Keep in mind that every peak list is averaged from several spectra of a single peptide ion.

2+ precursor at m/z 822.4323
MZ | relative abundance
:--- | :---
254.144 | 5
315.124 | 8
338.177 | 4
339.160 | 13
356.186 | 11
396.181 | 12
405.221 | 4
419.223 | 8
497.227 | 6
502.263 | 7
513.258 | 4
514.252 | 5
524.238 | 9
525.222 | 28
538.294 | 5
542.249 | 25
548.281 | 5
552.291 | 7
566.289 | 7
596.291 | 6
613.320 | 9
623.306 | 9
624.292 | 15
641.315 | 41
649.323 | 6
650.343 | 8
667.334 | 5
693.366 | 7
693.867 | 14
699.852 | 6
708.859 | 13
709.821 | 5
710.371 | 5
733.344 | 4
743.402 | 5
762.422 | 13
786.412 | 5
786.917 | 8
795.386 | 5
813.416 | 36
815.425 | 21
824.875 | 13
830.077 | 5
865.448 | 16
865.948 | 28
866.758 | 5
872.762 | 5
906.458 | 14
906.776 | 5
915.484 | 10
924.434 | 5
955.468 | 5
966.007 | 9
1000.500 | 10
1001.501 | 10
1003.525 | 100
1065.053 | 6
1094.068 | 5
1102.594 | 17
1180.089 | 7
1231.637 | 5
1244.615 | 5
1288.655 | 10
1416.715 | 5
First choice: QVQGEVPGSPIFVMR
Confidence in the match: 99%
Molecular formula: C73H118N20O21S; Calculated monoisotopic mass: 1642.8501 Da; Matched intensity: 59%; Order not fixed by the main ion series: Q1-V2, P7-G8, P10-I11, V13-R15
What each peak is: 405.221 is y3 | 552.291 is y4 | 762.422 is y6 | 1003.525 is y9 | 502.263 is y9²⁺ | 1102.594 is y10 | 1231.637 is y11 | 1288.655 is y12 | 1416.715 is y13 | 708.859 is y13²⁺ | 356.186 is b3 | 542.249 is b5 | 641.315 is b6 | 795.386 is b8 | 699.852 is y13-H2O²⁺ | 338.177 is b3-H2O | 339.160 is b3-NH3 | 396.181 is b4-NH3 | 524.238 is b5-H2O | 525.222 is b5-NH3 | 623.306 is b6-H2O | 624.292 is b6-NH3 | 514.252 is a5 | 613.320 is a6 | 813.416 is parent-H2O²⁺ | 254.144 is internal VPG | 315.124 is internal QGE

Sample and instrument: The sample was taken from Zea mays. The technique used to fragment the peptides was CID.